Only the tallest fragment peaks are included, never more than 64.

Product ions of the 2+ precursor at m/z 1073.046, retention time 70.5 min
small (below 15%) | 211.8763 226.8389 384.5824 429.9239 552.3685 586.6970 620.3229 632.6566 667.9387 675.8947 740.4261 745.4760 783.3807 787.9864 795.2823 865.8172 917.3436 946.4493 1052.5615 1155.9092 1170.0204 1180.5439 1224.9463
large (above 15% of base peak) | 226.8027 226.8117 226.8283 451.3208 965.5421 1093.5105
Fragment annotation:
965.5421: y6
451.3208: y1
1093.5105: b6
946.4493: b5
620.3229: b3
740.4261: y4
552.3685: y2
1180.5439: b7
783.3807: b4
1052.5615: y7
Assignment: [+304.2071]-DEAYYFSPQGMTK[+304.2071]
Chance of being right: 0.99
Other possibilities: none
Cleavages seen: 8 of 12
Order taken from the database: D1-A3, P8-Q9, G10-M11

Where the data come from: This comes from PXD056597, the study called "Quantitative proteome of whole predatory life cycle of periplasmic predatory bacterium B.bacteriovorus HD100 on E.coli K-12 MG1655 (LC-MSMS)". organism=Bdellovibrio bacteriovorus HD100. Conditions of this sample: strain: HD100 and K-12 MG1655; material: cell pellet; genotype: wild type; medium: Ca/HEPES buffer. Protease: trypsin. For these measurements the instrument was Orbitrap Fusion Lumos.